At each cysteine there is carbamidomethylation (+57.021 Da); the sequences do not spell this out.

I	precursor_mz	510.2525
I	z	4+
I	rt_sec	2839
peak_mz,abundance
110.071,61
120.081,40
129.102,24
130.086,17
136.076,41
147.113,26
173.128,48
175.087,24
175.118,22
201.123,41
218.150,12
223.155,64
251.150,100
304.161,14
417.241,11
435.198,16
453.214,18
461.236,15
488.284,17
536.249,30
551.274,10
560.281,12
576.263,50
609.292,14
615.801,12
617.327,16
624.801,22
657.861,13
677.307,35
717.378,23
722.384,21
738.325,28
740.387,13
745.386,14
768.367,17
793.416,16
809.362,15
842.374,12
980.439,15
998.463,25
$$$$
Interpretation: HLPSFDAHLTELTDDQAK (confidence 99%)
PTMs: none | Formula: C89H136N24O31 | Calculated mass: 2036.9803 Da | Neutral mass: 2036.981 Da | Order not fixed by the main ion series: H1-L2, P3-A7, L9-T10, D15-Q16
Peak assignments: 110.071 = immonium H | 120.081 = immonium F | 129.102 = y1-H2O | 130.086 = y1-NH3 | 147.113 = y1 | 201.123 = y2-NH3 | 218.150 = y2 | 223.155 = a2 | 251.150 = b2 | 453.214 = b8^2 | 461.236 = y4 | 551.274 = b10-H2O^2 | 560.281 = b10^2 | 576.263 = y5 | 615.801 = b11-H2O^2 | 624.801 = b11^2 | 677.307 = y6 | 768.367 = b7

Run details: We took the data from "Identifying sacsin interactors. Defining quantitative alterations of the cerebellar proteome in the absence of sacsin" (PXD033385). The study's record names Homo sapiens and Mus musculus. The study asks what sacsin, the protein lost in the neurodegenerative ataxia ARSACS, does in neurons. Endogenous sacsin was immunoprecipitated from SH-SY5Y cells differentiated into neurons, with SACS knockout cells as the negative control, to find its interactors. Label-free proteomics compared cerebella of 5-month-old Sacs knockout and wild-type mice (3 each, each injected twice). Sample conditions: strain: C57BL/6; material: cerebellum; genotype: Sacs knockout; extract: whole tissue lysate (8 M urea); method: Orbitrap Exploris 480. Protease: trypsin. Fragmentation | HCD.